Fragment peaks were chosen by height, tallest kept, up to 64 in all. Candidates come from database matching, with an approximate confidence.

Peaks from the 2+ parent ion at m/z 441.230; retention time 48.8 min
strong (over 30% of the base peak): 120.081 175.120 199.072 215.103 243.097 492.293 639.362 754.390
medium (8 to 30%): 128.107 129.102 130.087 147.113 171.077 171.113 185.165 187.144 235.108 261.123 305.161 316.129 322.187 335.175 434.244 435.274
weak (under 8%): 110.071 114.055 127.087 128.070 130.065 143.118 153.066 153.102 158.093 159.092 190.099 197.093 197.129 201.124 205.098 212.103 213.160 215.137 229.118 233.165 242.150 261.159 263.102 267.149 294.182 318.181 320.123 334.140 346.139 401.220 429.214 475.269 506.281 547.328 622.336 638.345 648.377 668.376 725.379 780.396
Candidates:
1) (+26)-TDFGIFR (prob. 80%)
2) anything else (prob. 20%)
Precursor neutral mass: 880.445 Da
Fragment assignments: 175.120 y1+ | 322.187 y2+ | 435.274 y3+ | 492.293 y4+ | 639.362 y5+ | 754.390 y6+ | 128.070 b1+ | 243.097 b2+ | 158.093 y1-NH3+ | 305.161 y2-NH3+ | 475.269 y4-NH3+ | 622.336 y5-NH3+ | 215.103 a2+ | 143.118 int(GI-CO) | 171.113 int(GI) | 205.098 int(FG) | 233.165 int(IF-CO) | 235.108 int(DF-CO) | 261.159 int(IF) | 263.102 int(DF) | 318.181 int(FGI) | 320.123 int(DFG) | 120.081 Imm-F

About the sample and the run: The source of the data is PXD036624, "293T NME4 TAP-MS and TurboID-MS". The biological source of the sample is Homo sapiens. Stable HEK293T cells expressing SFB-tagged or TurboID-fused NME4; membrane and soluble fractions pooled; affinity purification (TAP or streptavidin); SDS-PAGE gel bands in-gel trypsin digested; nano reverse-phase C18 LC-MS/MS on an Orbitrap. Experimental condition: strain: HEK293T; material: cells; treatment: bait: NME4. The digesting enzyme was trypsin. The spectra come from Q Exactive HF, and fragmentation was by HCD.